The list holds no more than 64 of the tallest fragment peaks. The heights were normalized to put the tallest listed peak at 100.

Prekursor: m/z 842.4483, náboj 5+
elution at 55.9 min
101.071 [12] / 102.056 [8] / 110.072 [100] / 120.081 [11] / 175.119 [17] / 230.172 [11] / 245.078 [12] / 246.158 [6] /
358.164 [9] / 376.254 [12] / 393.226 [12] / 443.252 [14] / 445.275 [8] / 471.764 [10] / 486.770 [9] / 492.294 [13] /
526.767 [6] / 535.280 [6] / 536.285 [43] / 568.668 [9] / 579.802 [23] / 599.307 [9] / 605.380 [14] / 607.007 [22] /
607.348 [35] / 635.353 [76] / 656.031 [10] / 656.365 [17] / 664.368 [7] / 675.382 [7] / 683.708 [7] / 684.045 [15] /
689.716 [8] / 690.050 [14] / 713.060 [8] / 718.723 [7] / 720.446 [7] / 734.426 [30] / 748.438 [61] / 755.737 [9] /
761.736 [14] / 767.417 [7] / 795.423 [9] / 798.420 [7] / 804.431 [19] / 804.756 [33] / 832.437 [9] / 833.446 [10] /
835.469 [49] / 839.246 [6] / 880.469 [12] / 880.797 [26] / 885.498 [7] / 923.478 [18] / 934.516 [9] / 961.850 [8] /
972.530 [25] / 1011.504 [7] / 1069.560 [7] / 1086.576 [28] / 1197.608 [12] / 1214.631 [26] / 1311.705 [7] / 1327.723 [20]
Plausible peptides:
- [TMTpro]-AC[Carbamidomethyl]VIHGTDLK[TMTpro]DFTSEQIDEILQNHTEIVFAR | confident, 99%
Precursor error: +4.3 ppm; Matched intensity: 80%; Backbone bonds with an ion: 27 of 30; Protein: Sodium/potassium-transporting ATPase subunit alpha-3 (Atp1a3, Q6PIC6); Location: 652-682; Organism: Mus musculus; Order not shown by the fragments: T7-D8, L9-K10, I17-D18
Ions assigned: {"immonium Q": 101.071, "immonium E": 102.056, "immonium H": 110.072, "immonium F": 120.081, "y1": 175.119, "internal DE": 245.078, "y2": 246.158, "internal IDE": 358.164, "b1": 376.254, "y3": 393.226, "b5^2": 443.252, "b6^2": 471.764, "y8^2": 486.770, "y4": 492.294, "y9-17^2": 535.280, "b2": 536.285, "b10^3": 568.668, "b8^2": 579.802, "y10-17^2": 599.307, "y5": 605.380, "b11^3": 607.007, "b3": 635.353, "b12^3": 656.031, "b12^3 iso1": 656.365, "y11^2": 664.368, "b13^3": 689.716, "b13^3 iso1": 690.050, "b14^3": 718.723, "a4": 720.446, "y6": 734.426, "b4": 748.438, "b15^3": 761.736, "b16^3": 804.431, "y7": 835.469, "b18^3": 880.469, "b18^3 iso1": 880.797, "b5": 885.498, "b19^3": 923.478, "y8": 972.530, "y9-17": 1069.560, "y9": 1086.576, "y10-17": 1197.608, "y10": 1214.631, "y11": 1327.723}

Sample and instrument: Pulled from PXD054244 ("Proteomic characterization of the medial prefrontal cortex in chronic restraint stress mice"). Source organism: Mus musculus. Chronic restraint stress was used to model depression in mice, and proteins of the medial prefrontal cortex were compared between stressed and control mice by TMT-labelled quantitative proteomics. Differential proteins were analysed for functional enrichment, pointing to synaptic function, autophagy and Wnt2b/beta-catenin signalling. Conditions of this sample: material: medial prefrontal cortex. Protein digestion was performed with trypsin. Instrument = Orbitrap Fusion Lumos.